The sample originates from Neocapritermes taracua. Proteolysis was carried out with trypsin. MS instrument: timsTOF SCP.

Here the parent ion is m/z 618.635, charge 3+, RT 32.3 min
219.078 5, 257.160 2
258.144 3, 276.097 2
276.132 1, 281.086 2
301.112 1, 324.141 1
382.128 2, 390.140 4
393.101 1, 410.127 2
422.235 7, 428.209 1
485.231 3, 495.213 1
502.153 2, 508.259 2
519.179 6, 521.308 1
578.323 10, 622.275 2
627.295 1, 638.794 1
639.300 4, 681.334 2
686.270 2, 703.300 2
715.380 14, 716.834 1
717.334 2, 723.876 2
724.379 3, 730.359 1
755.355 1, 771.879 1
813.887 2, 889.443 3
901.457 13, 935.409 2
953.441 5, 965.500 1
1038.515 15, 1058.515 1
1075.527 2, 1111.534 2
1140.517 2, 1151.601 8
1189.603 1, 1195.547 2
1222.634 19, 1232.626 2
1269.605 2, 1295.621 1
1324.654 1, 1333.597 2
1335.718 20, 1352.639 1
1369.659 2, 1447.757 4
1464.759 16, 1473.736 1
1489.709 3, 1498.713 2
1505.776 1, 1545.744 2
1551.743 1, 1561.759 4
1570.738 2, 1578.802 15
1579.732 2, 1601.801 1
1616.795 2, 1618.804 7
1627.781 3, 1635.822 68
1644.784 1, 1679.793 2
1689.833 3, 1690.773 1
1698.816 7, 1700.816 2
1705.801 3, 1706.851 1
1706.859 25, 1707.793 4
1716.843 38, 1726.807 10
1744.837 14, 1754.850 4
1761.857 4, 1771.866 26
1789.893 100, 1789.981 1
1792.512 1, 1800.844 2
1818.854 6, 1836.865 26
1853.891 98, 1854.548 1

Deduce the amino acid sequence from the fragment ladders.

With a charge of 3+, the precursor at m/z 618.635 amounts to 1852.883 Da as a neutral molecule.

y ladder, starting at 19.018 for water plus a proton, read from the C-terminus:
y? 422.235: +403.217 = a gap, not read here
y? 521.308: +99.073 = V
y? 578.323: +57.015 = G
y? 715.380: +137.057 = H
y? 901.457: +186.077 = W
y? 1038.515: +137.058 = H
y? 1151.601: +113.086 = L/I
y? 1222.634: +71.033 = A
y? 1335.718: +113.084 = L/I
y? 1464.759: +129.041 = E
y? 1578.802: +114.043 = N
y? 1635.822: +57.020 = G
y? 1706.859: +71.037 = A
Subtracting the last y ion from MH+: 147.03 = M(+15.99)

b-ion series, N-terminus onward, starting at 1.007 (a proton):
b2 219.078: +218.071 = a gap that fits A + M(+15.99), or M + S (order open)
b3 276.097: +57.019 = G
b4 390.140: +114.043 = N
b5 519.179: +129.039 = E
b7 703.300: +184.121 = a gap that fits A + L/I (order open)
b9 953.441: +250.141 = a gap that fits H + L/I (order open)
b? 1333.597: +380.156 = a gap, not read here
b? 1579.732: +246.135 = a gap that fits F + V (order open)
b? 1707.793: +128.061 = Q
Last b ion to whole peptide (MH+, less water): 128.09 = K

Joining the ladders at b 1579.732 and y 422.235: 147.07 = F

The match is the peptide M[Oxidation]AGNELAIHWHGVFQK. Its calculated mass is 1852.904 Da. The mass differences alone cannot distinguish L from I.

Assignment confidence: secure, 99%
Ion assignments:
422.24 → y3
521.31 → y4
578.32 → y5
715.38 → y6
901.46 → y7
1038.52 → y8
1151.60 → y9
1222.63 → y10
1335.72 → y11
1464.76 → y12
1578.80 → y13
1635.82 → y14
1706.86 → y15
219.08 → b2
276.10 → b3
390.14 → b4
519.18 → b5
703.30 → b7
953.44 → b9
638.79 → b11^2
1333.60 → b12
716.83 → b13^2
1579.73 → b14
1707.79 → b15
257.16 → y2-H2O
258.14 → y2-NH3
723.88 → y12-H2O^2
1618.80 → y14-NH3
1689.83 → y15-NH3
502.15 → b5-NH3
639.30 → b7-CH4SO
686.27 → b7-NH3
889.44 → b9-CH4SO
1075.53 → b10-CH4SO
1269.61 → b12-CH4SO
1690.77 → b15-NH3
1551.74 → a14
1679.79 → a15
1853.89 → precursor
276.13 → int(FQ)
301.11 → int(GNE)
324.14 → int(HW)
428.21 → int(NELA)
508.26 → int(AIHW)
717.33 → b13^2+i
724.38 → y12-H2O^2+i